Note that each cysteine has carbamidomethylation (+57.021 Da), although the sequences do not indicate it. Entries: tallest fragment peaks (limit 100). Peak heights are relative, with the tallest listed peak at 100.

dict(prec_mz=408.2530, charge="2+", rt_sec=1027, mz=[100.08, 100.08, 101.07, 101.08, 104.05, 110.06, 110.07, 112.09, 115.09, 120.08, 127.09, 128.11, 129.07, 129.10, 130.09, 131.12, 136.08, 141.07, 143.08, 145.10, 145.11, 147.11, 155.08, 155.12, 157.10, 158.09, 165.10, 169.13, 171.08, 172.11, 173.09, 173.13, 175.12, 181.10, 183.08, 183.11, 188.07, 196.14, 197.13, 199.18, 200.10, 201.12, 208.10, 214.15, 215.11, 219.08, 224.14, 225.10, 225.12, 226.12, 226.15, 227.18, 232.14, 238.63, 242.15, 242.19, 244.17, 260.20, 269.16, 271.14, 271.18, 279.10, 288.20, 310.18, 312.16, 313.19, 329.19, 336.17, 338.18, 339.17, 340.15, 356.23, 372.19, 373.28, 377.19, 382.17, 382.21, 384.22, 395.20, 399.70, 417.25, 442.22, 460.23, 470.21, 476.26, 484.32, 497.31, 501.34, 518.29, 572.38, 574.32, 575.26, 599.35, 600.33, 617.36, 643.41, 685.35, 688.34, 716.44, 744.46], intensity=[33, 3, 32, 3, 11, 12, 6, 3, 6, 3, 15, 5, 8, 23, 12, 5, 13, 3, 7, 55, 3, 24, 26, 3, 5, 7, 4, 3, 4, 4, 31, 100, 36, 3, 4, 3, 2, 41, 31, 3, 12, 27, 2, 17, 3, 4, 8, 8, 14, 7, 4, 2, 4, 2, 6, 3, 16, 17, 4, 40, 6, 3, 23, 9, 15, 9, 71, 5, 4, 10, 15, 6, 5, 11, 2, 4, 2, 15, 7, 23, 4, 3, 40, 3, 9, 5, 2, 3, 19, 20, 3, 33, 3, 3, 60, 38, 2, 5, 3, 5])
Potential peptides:
- ATAAQILK (prob. 0.98)
Modified residues: none | Calculated mass: 814.4913 Da | Share of listed intensity explained: 24% | Cleavages seen: 7 of 7 | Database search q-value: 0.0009 | Order not fixed by the main ion series: none
Labelled peaks:
y1	147.11
y2	260.20
y3	373.28
y4	501.34
y5	572.38
y6	643.41
y7	744.46
b2	173.09
y1-H2O	129.10
y1-NH3	130.09
y2-H2O	242.19
y4-NH3	484.32
b2-H2O	155.08
b3-H2O	226.12
a2	145.10
immonium Q	101.07
Likely also present: QLDMPGR, 2+, precursor 408.71. Ions: y1 175.12, y2 232.14, b2 242.15, y3 329.19, y4 460.23, y5 575.26, y6 688.34

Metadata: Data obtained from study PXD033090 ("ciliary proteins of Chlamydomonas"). The sample was sourced from Chlamydomonas reinhardtii. The study asks how different transition zone proteins control the protein composition of cilia in Chlamydomonas reinhardtii. Cilia were isolated from wild type and three transition zone mutants (tctn1, cep290, nphp4) and profiled by label-free proteomics. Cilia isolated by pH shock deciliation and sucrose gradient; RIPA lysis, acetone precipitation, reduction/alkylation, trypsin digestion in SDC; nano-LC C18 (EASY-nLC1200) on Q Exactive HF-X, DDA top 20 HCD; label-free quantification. Experimental condition: strain: 21gr (CC-1690, mt+); genotype: wild type; material: cilia. The protease used was trypsin. Fragmentation type: HCD.